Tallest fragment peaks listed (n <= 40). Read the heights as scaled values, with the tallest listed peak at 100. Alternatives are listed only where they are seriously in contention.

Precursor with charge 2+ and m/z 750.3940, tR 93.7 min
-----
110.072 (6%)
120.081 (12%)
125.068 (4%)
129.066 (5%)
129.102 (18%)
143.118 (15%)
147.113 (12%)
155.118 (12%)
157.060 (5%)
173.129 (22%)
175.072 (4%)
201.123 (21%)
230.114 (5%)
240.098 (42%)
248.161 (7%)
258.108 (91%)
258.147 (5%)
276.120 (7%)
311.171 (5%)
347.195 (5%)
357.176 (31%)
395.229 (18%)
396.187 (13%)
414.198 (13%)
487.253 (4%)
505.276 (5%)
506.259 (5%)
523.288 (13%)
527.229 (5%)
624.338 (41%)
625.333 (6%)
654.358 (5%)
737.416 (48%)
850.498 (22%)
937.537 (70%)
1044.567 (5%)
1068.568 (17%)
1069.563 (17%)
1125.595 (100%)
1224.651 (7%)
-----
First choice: SSTVGMSILTQFTK
Confidence in the match: near certain
PTMs: none; Monoisotopic mass: 1498.7701 Da; Explained intensity: 83%; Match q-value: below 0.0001; Species: Bacillus subtilis
Labelled peaks:
* 120.08 = immonium F
* 129.10 = y1-H2O
* 147.11 = y1
* 157.06 = b2-H2O
* 173.13 = int(TV-CO)
* 175.07 = b2
* 201.12 = int(TV)
* 230.11 = int(TQ)
* 248.16 = y2
* 258.11 = b3-H2O
* 258.15 = int(TVG)
* 276.12 = b3
* 357.18 = b4-H2O
* 395.23 = y3
* 414.20 = b5-H2O
* 505.28 = y4-H2O
* 506.26 = y4-NH3
* 523.29 = y4
* 624.34 = y5
* 654.36 = y12-H2O(2+)
* 737.42 = y6
* 850.50 = y7
* 937.54 = y8
* 1068.57 = y9
* 1069.56 = y9 isotope
* 1125.60 = y10
* 1224.65 = y11

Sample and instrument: Organisms in this study: Escherichia coli and Bacillus subtilis subsp. subtilis 6051-HGW. Protease for the digest: trypsin. Acquisition: HCD on Q Exactive Plus.